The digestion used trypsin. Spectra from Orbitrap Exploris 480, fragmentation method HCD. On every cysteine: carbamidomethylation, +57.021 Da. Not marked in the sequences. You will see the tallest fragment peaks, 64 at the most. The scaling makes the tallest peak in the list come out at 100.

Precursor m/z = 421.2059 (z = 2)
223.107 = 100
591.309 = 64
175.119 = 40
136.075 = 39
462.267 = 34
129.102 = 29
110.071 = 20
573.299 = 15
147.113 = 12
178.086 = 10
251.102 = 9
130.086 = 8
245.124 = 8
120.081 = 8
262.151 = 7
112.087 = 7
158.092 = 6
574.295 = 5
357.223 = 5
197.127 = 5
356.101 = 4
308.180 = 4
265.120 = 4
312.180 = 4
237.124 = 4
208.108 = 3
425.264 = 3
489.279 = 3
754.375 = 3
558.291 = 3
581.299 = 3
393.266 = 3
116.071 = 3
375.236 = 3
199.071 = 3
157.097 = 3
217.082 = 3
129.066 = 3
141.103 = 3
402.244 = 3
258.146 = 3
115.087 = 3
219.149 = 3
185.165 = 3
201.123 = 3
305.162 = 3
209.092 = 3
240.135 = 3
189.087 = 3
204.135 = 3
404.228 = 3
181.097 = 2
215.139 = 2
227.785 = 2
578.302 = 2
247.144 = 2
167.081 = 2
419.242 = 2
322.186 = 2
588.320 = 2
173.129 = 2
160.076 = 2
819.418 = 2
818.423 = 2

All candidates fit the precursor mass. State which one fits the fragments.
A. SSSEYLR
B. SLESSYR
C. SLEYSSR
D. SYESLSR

D, sequence SYESLSR.

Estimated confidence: firm, 99%
Matched peaks:
m/z 223.107: a2
m/z 591.309: y5
m/z 175.119: y1
m/z 136.075: immonium Y
m/z 462.267: y4
m/z 573.299: y5-18
m/z 251.102: b2
m/z 245.124: y2-17
m/z 262.151: y2
m/z 112.087: immonium R-17
m/z 158.092: y1-17
m/z 357.223: y3-18
m/z 754.375: y6
m/z 375.236: y3
m/z 199.071: int(ES-18)
m/z 217.082: int(ES)
m/z 201.123: int(SL)
m/z 189.087: int(ES-28)
m/z 173.129: int(SL-28)